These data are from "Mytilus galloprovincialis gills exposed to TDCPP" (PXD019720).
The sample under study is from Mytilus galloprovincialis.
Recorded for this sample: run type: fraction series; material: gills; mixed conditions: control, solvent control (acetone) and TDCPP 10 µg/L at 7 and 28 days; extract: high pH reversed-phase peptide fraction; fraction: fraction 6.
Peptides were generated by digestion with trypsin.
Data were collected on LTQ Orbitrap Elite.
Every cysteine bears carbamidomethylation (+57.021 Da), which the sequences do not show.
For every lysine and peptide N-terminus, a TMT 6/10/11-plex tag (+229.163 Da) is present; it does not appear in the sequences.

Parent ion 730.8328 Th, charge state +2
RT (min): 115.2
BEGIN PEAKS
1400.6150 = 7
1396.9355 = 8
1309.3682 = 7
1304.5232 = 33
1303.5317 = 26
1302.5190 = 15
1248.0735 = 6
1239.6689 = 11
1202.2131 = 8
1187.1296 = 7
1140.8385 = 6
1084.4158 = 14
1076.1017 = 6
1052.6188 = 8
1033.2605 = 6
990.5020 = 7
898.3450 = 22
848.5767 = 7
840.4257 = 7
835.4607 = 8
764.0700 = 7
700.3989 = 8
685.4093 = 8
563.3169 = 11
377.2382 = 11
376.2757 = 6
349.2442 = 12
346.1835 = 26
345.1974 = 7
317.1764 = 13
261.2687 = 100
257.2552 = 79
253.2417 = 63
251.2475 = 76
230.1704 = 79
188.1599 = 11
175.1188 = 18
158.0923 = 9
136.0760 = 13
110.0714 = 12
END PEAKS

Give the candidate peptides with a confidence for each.
FWYGGCDGNR (confidence 99%)

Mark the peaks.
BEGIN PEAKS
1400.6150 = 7 n/a
1396.9355 = 8 n/a
1309.3682 = 7 n/a
1304.5232 = 33 n/a
1303.5317 = 26 n/a
1302.5190 = 15 n/a
1248.0735 = 6 n/a
1239.6689 = 11 n/a
1202.2131 = 8 n/a
1187.1296 = 7 n/a
1140.8385 = 6 n/a
1084.4158 = 14 y9
1076.1017 = 6 n/a
1052.6188 = 8 n/a
1033.2605 = 6 n/a
990.5020 = 7 n/a
898.3450 = 22 y8
848.5767 = 7 n/a
840.4257 = 7 b5
835.4607 = 8 n/a
764.0700 = 7 n/a
700.3989 = 8 n/a
685.4093 = 8 n/a
563.3169 = 11 b2
377.2382 = 11 b1
376.2757 = 6 n/a
349.2442 = 12 a1
346.1835 = 26 y3
345.1974 = 7 n/a
317.1764 = 13 n/a
261.2687 = 100 n/a
257.2552 = 79 n/a
253.2417 = 63 n/a
251.2475 = 76 n/a
230.1704 = 79 cleaved tag
188.1599 = 11 n/a
175.1188 = 18 y1
158.0923 = 9 y1-NH3
136.0760 = 13 Imm-Y
110.0714 = 12 n/a
END PEAKS

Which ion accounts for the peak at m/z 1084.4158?
Ion y9 is the peak at m/z 1084.4158: the last 9 residues (WYGGCDGNR), charge 1+.

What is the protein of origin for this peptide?
galactosylgalactosylxylosylprotein 3-beta-glucuronosyltransferase (MGAL_10B077013, A0A8B6EC82), residues 944 to 953.

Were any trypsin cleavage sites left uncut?
Zero missed sites.